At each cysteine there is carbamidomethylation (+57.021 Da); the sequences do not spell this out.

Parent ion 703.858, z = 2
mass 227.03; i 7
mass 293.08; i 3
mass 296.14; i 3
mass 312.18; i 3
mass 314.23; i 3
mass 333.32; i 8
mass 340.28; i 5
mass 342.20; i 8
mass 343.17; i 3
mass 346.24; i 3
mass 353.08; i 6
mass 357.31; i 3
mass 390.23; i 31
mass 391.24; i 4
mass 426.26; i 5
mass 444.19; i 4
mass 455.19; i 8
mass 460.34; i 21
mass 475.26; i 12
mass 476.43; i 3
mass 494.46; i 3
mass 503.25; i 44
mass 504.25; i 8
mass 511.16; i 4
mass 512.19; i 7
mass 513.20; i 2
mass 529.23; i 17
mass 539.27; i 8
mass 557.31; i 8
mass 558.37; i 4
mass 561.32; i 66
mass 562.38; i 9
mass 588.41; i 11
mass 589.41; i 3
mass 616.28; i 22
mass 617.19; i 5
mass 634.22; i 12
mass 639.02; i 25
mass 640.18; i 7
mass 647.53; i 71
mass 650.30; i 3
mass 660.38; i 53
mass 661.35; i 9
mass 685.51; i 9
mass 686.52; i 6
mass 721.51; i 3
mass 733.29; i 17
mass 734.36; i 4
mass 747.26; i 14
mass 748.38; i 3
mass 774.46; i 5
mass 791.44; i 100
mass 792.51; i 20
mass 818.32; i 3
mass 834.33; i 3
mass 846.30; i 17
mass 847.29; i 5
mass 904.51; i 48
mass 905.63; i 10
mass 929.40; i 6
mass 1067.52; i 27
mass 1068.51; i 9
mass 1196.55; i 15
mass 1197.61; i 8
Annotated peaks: 346.24: y3, 460.34: y4, 561.32: y5, 660.38: y6, 791.44: y7, 904.51: y8, 1067.52: y9, 1196.55: y10, 647.53: y11(2+), 340.28: b3, 503.25: b4, 616.28: b5, 747.26: b6, 846.30: b7, 929.40: b8-H2O, 312.18: a3, 475.26: a4, 588.41: a5, 504.25: b4 13C, 562.38: y5 13C, 617.19: b5 13C, 661.35: y6 13C, 748.38: b6 13C, 792.51: y7 13C, 847.29: b7 13C, 905.63: y8 13C, 1068.51: y9 13C, 1197.61: y10 13C
Peptide call: IPEYIMVTNNGR
Estimated confidence: secure
Formula: C61H99N17O19S
Bond coverage: 9 of 11
Neutral mass: 1405.701 Da

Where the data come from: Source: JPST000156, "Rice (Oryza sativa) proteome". The sample under study is from Oryza sativa. Sample details: material: undifferentiated cultured cells; extract: tryptic digest. Protein cleavage by trypsin. Which instrument? LTQ Orbitrap. Fragment tolerance: 0.5 m/z.